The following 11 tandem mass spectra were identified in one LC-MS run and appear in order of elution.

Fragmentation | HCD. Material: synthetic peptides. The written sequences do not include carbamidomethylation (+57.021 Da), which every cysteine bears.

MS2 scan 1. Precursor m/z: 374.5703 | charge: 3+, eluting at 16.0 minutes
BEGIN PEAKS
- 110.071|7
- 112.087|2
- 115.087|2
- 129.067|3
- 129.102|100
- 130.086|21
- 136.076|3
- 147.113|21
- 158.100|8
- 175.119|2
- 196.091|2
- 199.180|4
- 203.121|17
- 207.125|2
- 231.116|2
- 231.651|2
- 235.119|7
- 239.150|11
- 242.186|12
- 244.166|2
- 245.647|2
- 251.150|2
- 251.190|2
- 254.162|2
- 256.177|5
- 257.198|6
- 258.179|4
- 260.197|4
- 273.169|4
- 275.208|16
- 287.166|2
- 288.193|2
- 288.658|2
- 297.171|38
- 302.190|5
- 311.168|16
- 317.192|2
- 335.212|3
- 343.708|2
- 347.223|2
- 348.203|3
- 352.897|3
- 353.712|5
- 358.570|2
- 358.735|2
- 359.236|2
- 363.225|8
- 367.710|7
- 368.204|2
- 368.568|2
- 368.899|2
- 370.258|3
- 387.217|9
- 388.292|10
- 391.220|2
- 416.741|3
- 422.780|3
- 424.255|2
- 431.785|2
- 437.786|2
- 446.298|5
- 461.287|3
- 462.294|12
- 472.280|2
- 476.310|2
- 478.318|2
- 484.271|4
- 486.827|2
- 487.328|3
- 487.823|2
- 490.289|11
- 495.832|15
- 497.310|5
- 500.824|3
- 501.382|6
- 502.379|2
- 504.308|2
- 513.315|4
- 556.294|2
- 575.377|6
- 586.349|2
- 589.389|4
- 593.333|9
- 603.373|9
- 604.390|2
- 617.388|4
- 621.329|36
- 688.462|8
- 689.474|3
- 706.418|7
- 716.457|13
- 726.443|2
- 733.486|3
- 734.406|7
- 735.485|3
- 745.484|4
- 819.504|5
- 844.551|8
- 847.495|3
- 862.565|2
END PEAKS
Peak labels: 129.102 [y1-18] | 621.329 [b5] | 147.113 [y1] | 130.086 [y1-17] | 203.121 [a2] | 311.168 [b5^2] | 275.208 [y2] | 495.832 [y8^2] | 490.289 [int VRPH] | 388.292 [y3] | 387.217 [b3] | 593.333 [a5] | 110.071 [immonium H] | 367.710 [b6^2] | 257.198 [y2-18] | 446.298 [y7^2] | 819.504 [a7] | 484.271 [b4] | 258.179 [y2-17] | 847.495 [b7] | 735.485 [y6] | 348.203 [int PHL] | 461.287 [int PHLL] | 231.116 [b2] | 437.786 [y7-17^2] | 368.899 [p-17^3] | 368.568 [p-18^3] | 112.087 [immonium R-17] | 391.220 [int RPH] | 251.190 [y4^2] | 424.255 [b7^2]
Putative IDs: {"MVRPHLLKK": "near certain"}
Mass error: -1.1 ppm | Explained intensity: 53% | Order taken from the database: none

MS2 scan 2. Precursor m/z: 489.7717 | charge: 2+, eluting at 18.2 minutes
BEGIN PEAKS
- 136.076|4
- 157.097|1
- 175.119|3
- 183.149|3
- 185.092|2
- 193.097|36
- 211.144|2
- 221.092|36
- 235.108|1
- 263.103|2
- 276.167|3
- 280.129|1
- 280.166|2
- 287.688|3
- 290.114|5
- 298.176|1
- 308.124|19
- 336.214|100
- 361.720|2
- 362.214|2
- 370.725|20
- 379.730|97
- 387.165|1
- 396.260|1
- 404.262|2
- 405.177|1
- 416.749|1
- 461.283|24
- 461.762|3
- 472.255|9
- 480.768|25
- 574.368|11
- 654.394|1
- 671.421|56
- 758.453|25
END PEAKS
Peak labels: 336.214 [y6^2] | 379.730 [y7^2] | 671.421 [y6] | 221.092 [b2] | 193.097 [a2] | 480.768 [p-18^2] | 758.453 [y7] | 461.283 [y4] | 370.725 [y7-18^2] | 308.124 [b3] | 574.368 [y5] | 290.114 [b3-18] | 136.076 [immonium Y] | 276.167 [y2] | 175.119 [y1] | 183.149 [int PL-28] | 287.688 [y5^2] | 211.144 [int PL] | 404.262 [y3] | 185.092 [int SP] | 280.166 [int SPL-18] | 157.097 [int SP-28] | 280.129 [a3] | 298.176 [int SPL] | 387.165 [b4-18] | 396.260 [int PLGK] | 405.177 [b4] | 654.394 [y6-17]
Putative IDs: {"GYSPLGKTR": "near certain"}
Mass error: -0.6 ppm | Explained intensity: 96% | Order taken from the database: G1-Y2

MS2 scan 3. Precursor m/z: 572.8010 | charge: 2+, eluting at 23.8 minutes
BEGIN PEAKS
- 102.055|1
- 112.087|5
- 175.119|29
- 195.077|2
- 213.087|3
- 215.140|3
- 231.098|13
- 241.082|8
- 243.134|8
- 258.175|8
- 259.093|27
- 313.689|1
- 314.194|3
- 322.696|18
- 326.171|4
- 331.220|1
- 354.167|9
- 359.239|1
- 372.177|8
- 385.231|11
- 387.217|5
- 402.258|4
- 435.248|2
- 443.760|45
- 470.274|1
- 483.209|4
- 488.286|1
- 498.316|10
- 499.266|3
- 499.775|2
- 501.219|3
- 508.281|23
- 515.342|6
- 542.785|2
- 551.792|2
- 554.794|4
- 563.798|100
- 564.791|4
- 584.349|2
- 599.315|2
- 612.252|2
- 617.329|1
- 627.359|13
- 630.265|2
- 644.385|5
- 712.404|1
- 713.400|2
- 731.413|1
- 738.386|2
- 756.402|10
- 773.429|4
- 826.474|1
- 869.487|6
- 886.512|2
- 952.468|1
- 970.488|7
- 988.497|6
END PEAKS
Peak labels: 563.798 [p-18^2] | 443.760 [y7^2] | 175.119 [y1] | 259.093 [b2] | 508.281 [y8^2] | 322.696 [y5^2] | 627.359 [y5-17] | 231.098 [a2] | 385.231 [y3-17] | 498.316 [y4-17] | 756.402 [y6-17] | 354.167 [b3-18] | 241.082 [b2-18] | 372.177 [b3] | 243.134 [int EL] | 258.175 [y4^2] | 970.488 [b8] | 515.342 [y4] | 869.487 [y7-17] | 112.087 [immonium R-17] | 387.217 [y6^2] | 644.385 [y5] | 483.209 [b4-18] | 402.258 [y3] | 773.429 [y6] | 215.140 [int EL-28] | 314.194 [y2-17] | 501.219 [b4] | 886.512 [y7] | 435.248 [y7-17^2] | 630.265 [b5] | 612.252 [b5-18] | 331.220 [y2] | 313.689 [y5-18^2] | 102.055 [a1] | 470.274 [int EIAR] | 952.468 [b8-18]
Putative IDs: {"EELEEIARR": "near certain"}
Mass error: -0.8 ppm | Explained intensity: 90% | Order taken from the database: none

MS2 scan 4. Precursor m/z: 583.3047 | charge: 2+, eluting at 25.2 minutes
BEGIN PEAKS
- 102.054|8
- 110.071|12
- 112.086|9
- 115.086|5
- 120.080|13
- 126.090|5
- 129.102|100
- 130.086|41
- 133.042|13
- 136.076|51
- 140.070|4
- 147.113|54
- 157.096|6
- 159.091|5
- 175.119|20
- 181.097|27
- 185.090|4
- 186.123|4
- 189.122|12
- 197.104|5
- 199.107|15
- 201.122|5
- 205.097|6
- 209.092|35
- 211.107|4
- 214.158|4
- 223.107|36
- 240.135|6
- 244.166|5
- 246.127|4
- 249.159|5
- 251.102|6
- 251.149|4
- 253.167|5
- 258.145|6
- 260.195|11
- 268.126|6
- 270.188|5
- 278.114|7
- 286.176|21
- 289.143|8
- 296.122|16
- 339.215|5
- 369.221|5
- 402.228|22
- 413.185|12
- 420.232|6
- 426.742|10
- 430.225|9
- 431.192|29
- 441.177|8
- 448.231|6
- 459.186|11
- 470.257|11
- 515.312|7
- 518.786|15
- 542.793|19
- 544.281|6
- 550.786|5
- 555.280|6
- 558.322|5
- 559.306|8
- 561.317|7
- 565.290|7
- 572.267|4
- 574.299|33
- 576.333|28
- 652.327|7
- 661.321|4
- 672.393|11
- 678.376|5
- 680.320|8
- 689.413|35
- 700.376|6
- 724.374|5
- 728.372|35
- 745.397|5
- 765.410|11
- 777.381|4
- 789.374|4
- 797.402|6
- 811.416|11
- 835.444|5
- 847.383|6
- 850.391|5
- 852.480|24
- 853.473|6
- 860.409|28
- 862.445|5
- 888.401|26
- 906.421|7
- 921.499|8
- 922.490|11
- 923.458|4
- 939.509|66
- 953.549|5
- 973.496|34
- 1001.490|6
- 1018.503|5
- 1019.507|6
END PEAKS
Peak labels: 129.102 [y1-18] | 939.509 [y7] | 147.113 [y1] | 136.076 [immonium Y] | 130.086 [y1-17] | 223.107 [int SY-28] | 209.092 [b2-18] | 728.372 [b6-18] | 689.413 [y5] | 574.299 [p-18^2] | 576.333 [y4] | 888.401 [b7-18] | 852.480 [y6] | 296.122 [b3-18] | 518.786 [y8^2] | 199.107 [a2] | 133.042 [immonium C(cam)] | 470.257 [y7^2] | 459.186 [b4-18] | 672.393 [y5-17] | 260.195 [y2] | 922.490 [y7-17] | 426.742 [y6^2] | 430.225 [int IRC] | 112.086 [immonium R-17] | 559.306 [y4-17] | 102.054 [a1] | 921.499 [y7-18] | 906.421 [b7] | 251.102 [int SY] | 1001.490 [b8-18] | 1019.507 [b8] | 157.096 [int PS-28] | 420.232 [y3] | 835.444 [y6-17] | 558.322 [y4-18] | 185.090 [int PS] | 572.267 [b5-18]
Putative IDs: {"EPSYIRCIK": "near certain"}
Mass error: -1.1 ppm | Explained intensity: 60% | Order taken from the database: none

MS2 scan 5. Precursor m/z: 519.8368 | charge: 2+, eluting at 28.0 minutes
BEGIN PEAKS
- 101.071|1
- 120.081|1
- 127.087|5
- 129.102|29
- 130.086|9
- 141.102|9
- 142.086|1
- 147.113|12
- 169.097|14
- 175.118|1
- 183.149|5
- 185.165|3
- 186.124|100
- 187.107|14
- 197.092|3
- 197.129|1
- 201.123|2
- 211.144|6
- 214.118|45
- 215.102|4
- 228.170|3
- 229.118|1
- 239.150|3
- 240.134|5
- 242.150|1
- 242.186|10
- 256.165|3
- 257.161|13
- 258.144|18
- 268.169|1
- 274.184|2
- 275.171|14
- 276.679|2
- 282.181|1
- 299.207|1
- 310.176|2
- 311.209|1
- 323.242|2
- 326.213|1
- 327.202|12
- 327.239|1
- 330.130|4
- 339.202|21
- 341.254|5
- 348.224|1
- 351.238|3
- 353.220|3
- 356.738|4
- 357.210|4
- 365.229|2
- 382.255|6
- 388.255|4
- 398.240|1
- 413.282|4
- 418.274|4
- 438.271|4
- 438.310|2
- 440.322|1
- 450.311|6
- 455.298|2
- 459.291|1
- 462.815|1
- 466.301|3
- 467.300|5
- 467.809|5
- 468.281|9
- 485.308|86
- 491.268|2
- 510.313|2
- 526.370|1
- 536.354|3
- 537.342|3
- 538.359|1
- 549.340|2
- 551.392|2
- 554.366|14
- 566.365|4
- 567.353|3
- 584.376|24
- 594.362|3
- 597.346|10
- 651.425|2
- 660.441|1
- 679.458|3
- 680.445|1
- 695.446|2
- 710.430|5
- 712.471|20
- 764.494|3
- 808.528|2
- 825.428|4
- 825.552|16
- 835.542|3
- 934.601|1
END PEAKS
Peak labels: 186.124 [a2] | 485.308 [y4] | 214.118 [b2] | 129.102 [y1-18] | 584.376 [y5] | 339.202 [int PLQ] | 712.471 [y6] | 258.144 [y2-17] | 825.552 [y7] | 554.366 [b5] | 275.171 [y2] | 257.161 [y2-18] | 327.202 [b3] | 147.113 [y1] | 242.186 [int IK] | 468.281 [y4-17] | 130.086 [y1-17] | 211.144 [int PL] | 467.300 [y4-18] | 341.254 [int VIK] | 183.149 [int PL-28] | 388.255 [y3] | 356.738 [y6^2] | 413.282 [y7^2] | 438.271 [b4-17] | 536.354 [b5-18] | 537.342 [b5-17] | 567.353 [y5-17] | 197.092 [b2-17] | 228.170 [int KV] | 438.310 [int IKVP] | 651.425 [b6] | 695.446 [y6-17] | 455.298 [b4] | 310.176 [b3-17] | 808.528 [y7-17] | 348.224 [y6-17^2] | 526.370 [a5] | 242.150 [int LQ] | 462.815 [y8^2] | 299.207 [a3] | 101.071 [immonium Q] | 326.213 [b6^2] | 197.129 [int VP] | 440.322 [int VIKV]
Putative IDs: {"NVIKVPLQK": "near certain"}
Mass error: -0.6 ppm | Explained intensity: 76% | Order taken from the database: none

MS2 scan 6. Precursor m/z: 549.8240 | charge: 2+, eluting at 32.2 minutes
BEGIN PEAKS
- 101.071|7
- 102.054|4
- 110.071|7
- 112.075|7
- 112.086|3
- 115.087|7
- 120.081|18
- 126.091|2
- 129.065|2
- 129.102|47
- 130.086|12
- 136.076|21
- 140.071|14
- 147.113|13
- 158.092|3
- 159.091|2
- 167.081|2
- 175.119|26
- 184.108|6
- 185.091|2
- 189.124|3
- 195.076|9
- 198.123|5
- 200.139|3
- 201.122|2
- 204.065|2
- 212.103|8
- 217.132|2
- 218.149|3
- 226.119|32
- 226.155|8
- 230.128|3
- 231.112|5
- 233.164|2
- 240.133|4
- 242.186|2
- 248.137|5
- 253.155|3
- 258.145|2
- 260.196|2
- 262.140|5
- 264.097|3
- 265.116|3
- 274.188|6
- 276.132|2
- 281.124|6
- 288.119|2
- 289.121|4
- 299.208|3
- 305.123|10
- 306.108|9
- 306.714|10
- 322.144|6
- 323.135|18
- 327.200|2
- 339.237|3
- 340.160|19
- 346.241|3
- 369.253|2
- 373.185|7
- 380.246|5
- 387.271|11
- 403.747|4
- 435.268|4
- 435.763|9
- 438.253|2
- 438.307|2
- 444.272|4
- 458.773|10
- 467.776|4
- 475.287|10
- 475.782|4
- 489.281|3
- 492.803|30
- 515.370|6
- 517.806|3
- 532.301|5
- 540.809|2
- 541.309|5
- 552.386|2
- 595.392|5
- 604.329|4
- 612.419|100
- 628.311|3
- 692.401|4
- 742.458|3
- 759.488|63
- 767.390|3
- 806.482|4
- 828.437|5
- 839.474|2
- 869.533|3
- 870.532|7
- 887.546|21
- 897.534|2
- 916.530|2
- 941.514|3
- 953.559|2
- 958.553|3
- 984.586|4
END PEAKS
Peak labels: 612.419 [y5] | 759.488 [y6] | 226.119 [int PQ] | 492.803 [y8^2] | 175.119 [y1] | 887.546 [y7] | 340.160 [b3] | 323.135 [b3-17] | 120.081 [immonium F] | 387.271 [y3] | 306.714 [y5^2] | 195.076 [b2-17] | 435.763 [y7-17^2] | 226.155 [int PK] | 212.103 [b2] | 373.185 [int PQF] | 101.071 [immonium Q] | 274.188 [y2] | 184.108 [a2] | 515.370 [y4] | 248.137 [int QF-28] | 198.123 [int PQ-28] | 595.392 [y5-17] | 541.309 [p-17^2] | 380.246 [y6^2] | 444.272 [y7^2] | 112.086 [immonium R-17] | 158.092 [y1-17] | 742.458 [y6-17] | 339.237 [int PKL] | 438.307 [int PKLV] | 276.132 [int QF] | 242.186 [int KL]
Putative IDs: {"NPQFPKLVR": "near certain"}
Mass error: -1.0 ppm | Explained intensity: 57% | Order taken from the database: none

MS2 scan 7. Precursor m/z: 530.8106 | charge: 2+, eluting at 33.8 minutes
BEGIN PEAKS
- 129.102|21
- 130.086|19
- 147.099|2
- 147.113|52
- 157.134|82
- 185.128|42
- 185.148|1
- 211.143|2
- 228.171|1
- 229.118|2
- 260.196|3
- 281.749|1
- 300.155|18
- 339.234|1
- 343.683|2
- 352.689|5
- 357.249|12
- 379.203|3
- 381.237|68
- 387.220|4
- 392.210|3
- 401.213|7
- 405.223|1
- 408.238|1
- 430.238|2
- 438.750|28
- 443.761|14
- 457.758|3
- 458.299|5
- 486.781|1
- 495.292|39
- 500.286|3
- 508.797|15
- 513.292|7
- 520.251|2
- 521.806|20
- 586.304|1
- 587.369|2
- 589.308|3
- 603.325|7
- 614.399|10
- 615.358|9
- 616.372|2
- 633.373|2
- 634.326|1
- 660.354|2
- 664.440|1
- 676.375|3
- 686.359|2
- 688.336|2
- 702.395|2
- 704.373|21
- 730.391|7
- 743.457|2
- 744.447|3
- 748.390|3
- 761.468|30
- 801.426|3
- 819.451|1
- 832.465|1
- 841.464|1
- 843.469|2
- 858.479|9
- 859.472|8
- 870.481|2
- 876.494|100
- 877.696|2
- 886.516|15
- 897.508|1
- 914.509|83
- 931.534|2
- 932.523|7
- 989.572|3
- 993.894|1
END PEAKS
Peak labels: 876.494 [y7] | 914.509 [b8] | 157.134 [a2] | 381.237 [y6^2] | 147.113 [y1] | 185.128 [b2] | 495.292 [y8^2] | 761.468 [y6] | 438.750 [y7^2] | 129.102 [y1-18] | 704.373 [b6] | 521.806 [p-18^2] | 130.086 [y1-17] | 300.155 [b3] | 886.516 [a8] | 357.249 [y3] | 614.399 [y5] | 858.479 [y7-18] | 859.472 [y7-17] | 401.213 [b7^2] | 603.325 [b5] | 458.299 [y4] | 352.689 [b6^2] | 801.426 [b7] | 989.572 [y8] | 457.758 [b8^2] | 260.196 [y2] | 676.375 [a6] | 392.210 [b7-18^2] | 744.447 [y6-17] | 686.359 [b6-18] | 743.457 [y6-18] | 229.118 [int LD] | 520.251 [int DFRT] | 343.683 [b6-18^2] | 211.143 [int PL] | 430.238 [y7-17^2] | 405.223 [int FRT] | 486.781 [y8-17^2] | 586.304 [b5-17]
Putative IDs: {"ALDFRTPLK": "near certain"}
Mass error: -1.0 ppm | Explained intensity: 87% | Order taken from the database: none

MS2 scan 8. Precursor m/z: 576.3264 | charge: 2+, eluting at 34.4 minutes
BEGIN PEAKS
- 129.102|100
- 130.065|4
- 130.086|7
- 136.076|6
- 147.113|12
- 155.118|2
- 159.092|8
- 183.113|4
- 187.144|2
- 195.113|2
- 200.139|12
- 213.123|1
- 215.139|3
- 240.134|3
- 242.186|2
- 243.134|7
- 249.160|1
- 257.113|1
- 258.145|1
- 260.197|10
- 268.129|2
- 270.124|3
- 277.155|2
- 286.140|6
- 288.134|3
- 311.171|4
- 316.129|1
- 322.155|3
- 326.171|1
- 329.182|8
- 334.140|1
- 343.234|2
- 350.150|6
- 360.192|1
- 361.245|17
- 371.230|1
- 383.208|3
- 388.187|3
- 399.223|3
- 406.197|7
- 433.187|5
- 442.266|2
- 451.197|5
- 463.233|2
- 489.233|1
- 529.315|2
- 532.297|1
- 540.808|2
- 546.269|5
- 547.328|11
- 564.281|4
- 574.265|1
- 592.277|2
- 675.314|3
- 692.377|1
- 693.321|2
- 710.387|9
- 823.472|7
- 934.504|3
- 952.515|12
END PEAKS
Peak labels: 129.102 [y1-18] | 361.245 [y3] | 147.113 [y1] | 200.139 [b2] | 952.515 [y7] | 547.328 [y4] | 260.197 [y2] | 710.387 [y5] | 329.182 [b3] | 159.092 [immonium W] | 823.472 [y6] | 243.134 [int EL] | 130.086 [y1-17] | 406.197 [int ELY] | 136.076 [immonium Y] | 350.150 [int YW] | 451.197 [int YWT] | 433.187 [int YWT-18] | 183.113 [b2-17] | 311.171 [b3-18] | 564.281 [int LYWT] | 240.134 [int KE-18] | 270.124 [int WT-18] | 215.139 [int TL] | 934.504 [y7-18] | 288.134 [int WT] | 388.187 [int ELY-18] | 322.155 [int YW-28] | 277.155 [int LY] | 187.144 [int TL-28] | 540.808 [y8^2] | 592.277 [int ELYW] | 529.315 [y4-18] | 242.186 [y2-18] | 463.233 [int LYW] | 343.234 [y3-18] | 442.266 [b4] | 532.297 [y8-17^2] | 249.160 [int LY-28] | 371.230 [int KEL] | 213.123 [b4-17^2] | 258.145 [int KE] | 692.377 [y5-18]
Putative IDs: {"AKELYWTLK": "near certain"}
Mass error: -0.3 ppm | Explained intensity: 89% | Order taken from the database: none

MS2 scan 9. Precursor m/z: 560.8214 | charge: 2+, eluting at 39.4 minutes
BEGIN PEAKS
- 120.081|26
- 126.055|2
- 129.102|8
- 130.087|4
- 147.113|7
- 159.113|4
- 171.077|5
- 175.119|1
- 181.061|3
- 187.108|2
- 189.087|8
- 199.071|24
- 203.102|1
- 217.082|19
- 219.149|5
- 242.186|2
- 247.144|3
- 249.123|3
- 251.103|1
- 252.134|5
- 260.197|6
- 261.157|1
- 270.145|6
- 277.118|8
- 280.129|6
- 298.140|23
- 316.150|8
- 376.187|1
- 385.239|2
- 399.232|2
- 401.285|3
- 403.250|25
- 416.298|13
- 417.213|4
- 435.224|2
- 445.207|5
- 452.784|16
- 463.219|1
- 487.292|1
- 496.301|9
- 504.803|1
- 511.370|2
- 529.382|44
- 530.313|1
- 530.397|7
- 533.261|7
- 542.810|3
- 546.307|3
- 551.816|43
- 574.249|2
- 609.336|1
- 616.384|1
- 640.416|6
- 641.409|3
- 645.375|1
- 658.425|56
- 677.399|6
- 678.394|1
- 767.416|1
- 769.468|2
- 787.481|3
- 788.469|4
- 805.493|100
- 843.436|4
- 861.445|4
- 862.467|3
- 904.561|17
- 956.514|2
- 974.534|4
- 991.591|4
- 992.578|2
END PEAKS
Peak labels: 805.493 [y6] | 658.425 [y5] | 529.382 [y4] | 551.816 [p-18^2] | 120.081 [immonium F] | 403.250 [y6^2] | 199.071 [b2-18] | 298.140 [b3-18] | 217.082 [b2] | 904.561 [y7] | 452.784 [y7^2] | 416.298 [y3] | 496.301 [y8^2] | 277.118 [int FE] | 129.102 [y1-18] | 189.087 [a2] | 316.150 [b3] | 147.113 [y1] | 260.197 [y2] | 640.416 [y5-18] | 219.149 [int VF-28] | 445.207 [b4-18] | 861.445 [b7] | 159.113 [int SV-28] | 843.436 [b7-18] | 991.591 [y8] | 788.469 [y6-17] | 130.087 [y1-17] | 974.534 [b8] | 787.481 [y6-18] | 247.144 [int VF] | 249.123 [int FE-28] | 546.307 [int FELR] | 187.108 [int SV] | 511.370 [y4-18] | 956.514 [b8-18] | 435.224 [a4] | 242.186 [y2-18] | 574.249 [b5-18] | 399.232 [int ELR] | 487.292 [y8-18^2] | 376.187 [int VFE] | 463.219 [b4]
Putative IDs: {"ESVFELRLK": "near certain"}
Mass error: -0.5 ppm | Explained intensity: 87% | Order taken from the database: none

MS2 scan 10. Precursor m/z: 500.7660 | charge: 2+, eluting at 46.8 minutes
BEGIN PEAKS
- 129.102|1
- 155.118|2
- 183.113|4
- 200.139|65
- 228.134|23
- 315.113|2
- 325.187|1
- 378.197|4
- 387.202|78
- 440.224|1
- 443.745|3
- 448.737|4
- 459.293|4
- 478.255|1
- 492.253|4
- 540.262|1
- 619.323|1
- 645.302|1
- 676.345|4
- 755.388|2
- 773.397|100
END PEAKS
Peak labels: 773.397 [y7] | 387.202 [y7^2] | 200.139 [a2] | 228.134 [b2] | 492.253 [p-17^2] | 676.345 [y6] | 459.293 [y4] | 378.197 [y7-18^2] | 443.745 [y8^2] | 755.388 [y7-18] | 315.113 [int PGC] | 129.102 [y1-18] | 540.262 [int PGCPK] | 325.187 [b3] | 619.323 [y5]
Putative IDs: {"NLPGCPKSK": "near certain"}
Mass error: +0.3 ppm | Explained intensity: 96% | Order taken from the database: P6-K9

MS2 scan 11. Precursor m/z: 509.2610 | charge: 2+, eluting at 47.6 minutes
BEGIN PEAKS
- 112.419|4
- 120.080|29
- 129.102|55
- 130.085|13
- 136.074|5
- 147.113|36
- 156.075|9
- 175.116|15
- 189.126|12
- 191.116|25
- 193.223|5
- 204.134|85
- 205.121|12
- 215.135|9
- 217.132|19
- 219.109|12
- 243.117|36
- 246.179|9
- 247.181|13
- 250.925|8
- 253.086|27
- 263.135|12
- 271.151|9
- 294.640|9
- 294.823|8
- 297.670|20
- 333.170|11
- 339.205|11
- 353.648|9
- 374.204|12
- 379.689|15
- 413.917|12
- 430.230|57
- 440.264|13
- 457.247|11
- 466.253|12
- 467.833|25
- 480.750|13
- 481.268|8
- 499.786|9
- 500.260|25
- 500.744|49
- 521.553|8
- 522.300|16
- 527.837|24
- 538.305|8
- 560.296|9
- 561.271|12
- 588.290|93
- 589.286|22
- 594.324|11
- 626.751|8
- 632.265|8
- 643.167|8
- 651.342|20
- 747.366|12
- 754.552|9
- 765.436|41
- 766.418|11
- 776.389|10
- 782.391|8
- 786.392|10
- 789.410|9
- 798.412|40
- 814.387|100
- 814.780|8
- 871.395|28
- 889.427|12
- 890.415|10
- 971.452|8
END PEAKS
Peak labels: 814.387 [b7] | 588.290 [b5] | 204.134 [y2] | 430.230 [y4] | 129.102 [y1-18] | 500.744 [p-17^2] | 147.113 [y1] | 871.395 [b8] | 500.260 [p-18^2] | 130.085 [y1-17] | 561.271 [y5] | 747.366 [y7] | 457.247 [b4] | 786.392 [a7] | 560.296 [a5] | 271.151 [b2]
Putative IDs: {"NRSVMPEGK": "very likely"}
Mass error: +0.1 ppm | Explained intensity: 45% | Order taken from the database: N1-R2, S3-V4, P6-E7